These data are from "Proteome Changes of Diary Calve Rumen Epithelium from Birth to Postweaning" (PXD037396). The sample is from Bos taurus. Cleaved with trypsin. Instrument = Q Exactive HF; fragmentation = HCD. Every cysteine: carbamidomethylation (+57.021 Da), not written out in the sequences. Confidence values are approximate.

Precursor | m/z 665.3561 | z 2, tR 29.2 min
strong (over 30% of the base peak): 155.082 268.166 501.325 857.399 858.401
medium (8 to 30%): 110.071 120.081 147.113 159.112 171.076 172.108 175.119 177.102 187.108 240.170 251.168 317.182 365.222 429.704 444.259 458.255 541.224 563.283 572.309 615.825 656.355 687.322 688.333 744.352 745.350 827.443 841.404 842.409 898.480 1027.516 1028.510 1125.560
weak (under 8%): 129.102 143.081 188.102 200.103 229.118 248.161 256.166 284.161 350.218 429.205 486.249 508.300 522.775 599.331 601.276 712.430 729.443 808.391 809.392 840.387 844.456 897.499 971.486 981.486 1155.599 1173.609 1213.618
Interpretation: VSVEADIN[Deamidated]GLRR (prob. 0.99)
PTMs: deamidation on N8 | Chemical formula: C55H96N18O20 | Theoretical neutral mass: 1328.7048 Da | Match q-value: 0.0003
Peak annotations: a2 159.112, y1 175.119, b2 187.108, b3-H2O 268.166, y6++ 365.222, y8++ 458.255, y4 501.325, y9++ 522.775, y10++ 572.309, y5-NH3 599.331, b6 601.276, y11++ 615.825, prec-H2O++ 656.355, y7-NH3 827.443, y7 844.456, y8-NH3 898.480, b10-H2O 981.486, y9-NH3 1027.516, b11 1155.599, y11-NH3 1213.618